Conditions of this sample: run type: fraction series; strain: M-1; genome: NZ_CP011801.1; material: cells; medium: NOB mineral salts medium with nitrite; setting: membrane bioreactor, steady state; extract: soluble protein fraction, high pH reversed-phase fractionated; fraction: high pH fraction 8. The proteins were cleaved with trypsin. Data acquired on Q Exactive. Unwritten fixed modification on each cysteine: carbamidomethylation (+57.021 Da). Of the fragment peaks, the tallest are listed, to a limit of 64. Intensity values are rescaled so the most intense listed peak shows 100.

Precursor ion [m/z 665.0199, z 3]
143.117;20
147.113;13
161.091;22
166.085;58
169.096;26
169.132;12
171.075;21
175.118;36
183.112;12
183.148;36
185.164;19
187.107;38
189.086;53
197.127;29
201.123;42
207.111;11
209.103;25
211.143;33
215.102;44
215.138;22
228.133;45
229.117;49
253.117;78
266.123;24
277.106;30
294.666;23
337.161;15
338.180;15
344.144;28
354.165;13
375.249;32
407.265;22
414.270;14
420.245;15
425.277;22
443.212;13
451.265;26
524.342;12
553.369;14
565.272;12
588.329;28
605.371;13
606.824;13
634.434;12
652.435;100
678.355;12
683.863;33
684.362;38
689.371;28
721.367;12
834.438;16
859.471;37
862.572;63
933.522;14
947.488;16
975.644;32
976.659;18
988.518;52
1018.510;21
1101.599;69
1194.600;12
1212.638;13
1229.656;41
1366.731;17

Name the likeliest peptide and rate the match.
  VDLDLAHQIEGLTHLYR (99%)

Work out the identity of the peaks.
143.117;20 [unknown]
147.113;13 [unknown]
161.091;22 [unknown]
166.085;58 [unknown]
169.096;26 [unknown]
169.132;12 [unknown]
171.075;21 [unknown]
175.118;36 [y1]
183.112;12 [unknown]
183.148;36 [unknown]
185.164;19 [unknown]
187.107;38 [a2]
189.086;53 [unknown]
197.127;29 [unknown]
201.123;42 [unknown]
207.111;11 [unknown]
209.103;25 [unknown]
211.143;33 [unknown]
215.102;44 [b2]
215.138;22 [unknown]
228.133;45 [unknown]
229.117;49 [unknown]
253.117;78 [unknown]
266.123;24 [unknown]
277.106;30 [unknown]
294.666;23 [y4++]
337.161;15 [int(AHQ)]
338.180;15 [y2]
344.144;28 [int(DLD)]
354.165;13 [unknown]
375.249;32 [unknown]
407.265;22 [unknown]
414.270;14 [unknown]
420.245;15 [unknown]
425.277;22 [unknown]
443.212;13 [b4]
451.265;26 [y3]
524.342;12 [unknown]
553.369;14 [unknown]
565.272;12 [unknown]
588.329;28 [y4]
605.371;13 [unknown]
606.824;13 [y10-NH3++]
634.434;12 [unknown]
652.435;100 [unknown]
678.355;12 [unknown]
683.863;33 [y11++]
684.362;38 [y11++ M+1]
689.371;28 [y5]
721.367;12 [unknown]
834.438;16 [unknown]
859.471;37 [y7]
862.572;63 [unknown]
933.522;14 [unknown]
947.488;16 [y16++]
975.644;32 [unknown]
976.659;18 [unknown]
988.518;52 [y8]
1018.510;21 [unknown]
1101.599;69 [y9]
1194.600;12 [unknown]
1212.638;13 [y10-NH3]
1229.656;41 [y10]
1366.731;17 [y11]

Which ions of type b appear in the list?
b2 and b4.